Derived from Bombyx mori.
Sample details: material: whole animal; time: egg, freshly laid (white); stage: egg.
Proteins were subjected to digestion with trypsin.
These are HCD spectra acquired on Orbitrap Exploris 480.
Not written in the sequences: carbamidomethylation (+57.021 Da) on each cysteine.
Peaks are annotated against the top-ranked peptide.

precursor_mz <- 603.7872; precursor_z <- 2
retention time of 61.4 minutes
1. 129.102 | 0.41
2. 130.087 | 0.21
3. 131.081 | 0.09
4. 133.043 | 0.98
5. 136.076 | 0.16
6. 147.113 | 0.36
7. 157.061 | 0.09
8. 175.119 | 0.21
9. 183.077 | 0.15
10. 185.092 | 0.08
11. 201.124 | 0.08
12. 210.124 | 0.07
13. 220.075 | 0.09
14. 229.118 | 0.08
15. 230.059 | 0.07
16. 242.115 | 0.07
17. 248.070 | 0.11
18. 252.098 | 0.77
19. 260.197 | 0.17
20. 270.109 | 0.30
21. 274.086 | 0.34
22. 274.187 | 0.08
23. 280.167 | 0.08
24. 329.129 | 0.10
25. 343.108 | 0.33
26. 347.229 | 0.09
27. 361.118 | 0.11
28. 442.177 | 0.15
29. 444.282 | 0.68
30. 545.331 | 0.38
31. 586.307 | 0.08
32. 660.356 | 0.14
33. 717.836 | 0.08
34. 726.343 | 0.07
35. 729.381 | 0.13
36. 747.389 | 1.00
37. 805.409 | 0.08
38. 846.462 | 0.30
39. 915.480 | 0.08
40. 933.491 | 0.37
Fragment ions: 147.113 y1, 260.197 y2, 347.229 y3, 444.282 y4, 545.331 y5, 660.356 y6, 747.389 y7, 846.462 y8, 933.491 y9, 274.086 b2, 361.118 b3, 129.102 y1-H2O, 130.087 y1-NH3, 729.381 y7-H2O, 915.480 y9-H2O, 343.108 b3-H2O, 442.177 b4-H2O, 185.092 internal-PS, 201.124 internal-SL, 220.075 internal-CS-CO, 230.059 internal-CS-H2O, 248.070 internal-CS, 133.043 Imm-C(cam)
Assignment: (+42.01)-ACSVSDTPSLK 0.99
Modifications: acetylation on the N-terminus; Theoretical neutral mass: 1205.5598 Da; Mass error: +0.0 ppm; Explained intensity: 72%; Neutral mass: 1205.560 Da; Residues whose order the peaks leave open: A1-C2